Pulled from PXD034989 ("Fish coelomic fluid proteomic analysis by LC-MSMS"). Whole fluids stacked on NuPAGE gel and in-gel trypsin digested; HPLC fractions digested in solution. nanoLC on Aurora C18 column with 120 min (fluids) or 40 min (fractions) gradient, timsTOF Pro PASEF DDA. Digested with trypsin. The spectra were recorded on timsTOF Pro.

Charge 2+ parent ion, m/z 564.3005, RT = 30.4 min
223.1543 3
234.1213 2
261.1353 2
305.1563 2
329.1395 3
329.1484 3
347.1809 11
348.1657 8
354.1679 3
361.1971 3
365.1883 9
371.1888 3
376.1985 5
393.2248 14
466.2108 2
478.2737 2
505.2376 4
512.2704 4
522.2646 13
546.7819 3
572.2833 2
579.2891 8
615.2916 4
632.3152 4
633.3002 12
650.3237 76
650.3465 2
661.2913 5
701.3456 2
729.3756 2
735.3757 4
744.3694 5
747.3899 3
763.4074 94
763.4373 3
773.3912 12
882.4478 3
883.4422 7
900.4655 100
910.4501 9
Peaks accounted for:
* 393.2248 = y3 +AFR
* 522.2646 = y4 +E
* 650.3237 = y5 +Q
* 763.4074 = y6 +I
* 900.4655 = y7 +H
* 365.1883 = b3 +NIH
* 478.2737 = b4 +I
* 735.3757 = b6 +QE
* 305.1563 = y2-17
* 376.1985 = y3-17
* 505.2376 = y4-17
* 632.3152 = y5-18
* 633.3002 = y5-17
* 882.4478 = y7-18
* 883.4422 = y7-17
* 347.1809 = b3-18
* 348.1657 = b3-17
* 371.1888 = internal IQE
Possible peptides:
#1 NIHIQEAFR (99%)
Modifications: none; Monoisotopic mass: 1126.5883 Da; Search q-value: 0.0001